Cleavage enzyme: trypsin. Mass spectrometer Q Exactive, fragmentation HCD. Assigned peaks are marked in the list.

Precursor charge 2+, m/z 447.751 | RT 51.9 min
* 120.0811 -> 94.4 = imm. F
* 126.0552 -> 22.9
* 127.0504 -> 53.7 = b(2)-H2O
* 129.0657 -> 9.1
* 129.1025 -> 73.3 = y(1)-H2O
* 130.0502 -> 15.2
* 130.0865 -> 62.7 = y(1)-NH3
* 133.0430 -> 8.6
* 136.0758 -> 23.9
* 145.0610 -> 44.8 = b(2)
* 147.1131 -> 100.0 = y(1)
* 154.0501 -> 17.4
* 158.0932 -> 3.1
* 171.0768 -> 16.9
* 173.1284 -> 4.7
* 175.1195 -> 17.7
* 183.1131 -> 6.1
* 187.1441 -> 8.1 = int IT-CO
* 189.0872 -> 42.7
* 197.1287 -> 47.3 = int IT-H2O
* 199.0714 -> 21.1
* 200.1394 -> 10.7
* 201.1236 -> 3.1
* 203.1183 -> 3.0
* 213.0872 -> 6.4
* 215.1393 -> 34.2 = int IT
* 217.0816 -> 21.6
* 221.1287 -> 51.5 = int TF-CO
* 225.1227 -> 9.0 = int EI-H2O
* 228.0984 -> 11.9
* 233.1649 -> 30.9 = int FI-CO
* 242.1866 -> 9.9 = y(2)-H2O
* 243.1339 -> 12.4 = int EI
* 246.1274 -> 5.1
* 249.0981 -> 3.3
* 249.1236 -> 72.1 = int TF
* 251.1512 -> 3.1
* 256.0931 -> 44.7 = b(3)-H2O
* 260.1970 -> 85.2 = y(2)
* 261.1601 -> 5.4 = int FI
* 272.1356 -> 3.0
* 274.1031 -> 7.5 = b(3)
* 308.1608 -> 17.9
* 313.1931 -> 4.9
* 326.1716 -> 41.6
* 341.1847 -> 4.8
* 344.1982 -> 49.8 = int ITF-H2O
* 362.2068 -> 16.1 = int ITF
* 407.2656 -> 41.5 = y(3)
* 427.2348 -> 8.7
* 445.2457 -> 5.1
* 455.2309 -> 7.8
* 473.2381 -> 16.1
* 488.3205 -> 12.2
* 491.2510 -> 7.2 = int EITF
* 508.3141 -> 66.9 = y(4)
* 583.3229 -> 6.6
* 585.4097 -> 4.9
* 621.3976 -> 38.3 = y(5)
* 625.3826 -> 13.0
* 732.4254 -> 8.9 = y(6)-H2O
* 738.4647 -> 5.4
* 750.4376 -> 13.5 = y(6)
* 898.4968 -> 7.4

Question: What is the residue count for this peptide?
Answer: The peptide is 8 residues long.

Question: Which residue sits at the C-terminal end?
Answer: Lysine, i.e. K.

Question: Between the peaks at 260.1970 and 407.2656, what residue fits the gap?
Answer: The observed gap, 147.0686, agrees with the residue mass of phenylalanine (F), 147.0684.

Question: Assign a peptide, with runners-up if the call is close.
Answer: GSEITFIK - 99%
Probably mixed in: SENIC[Carbamidomethyl]IHSIIR/3 at m/z 447.90, with 175.1195 is y(1), 217.0816 is b(2), 488.3205 is y(4), 625.3826 is y(5), 738.4647 is y(6), 898.4968 is y(7)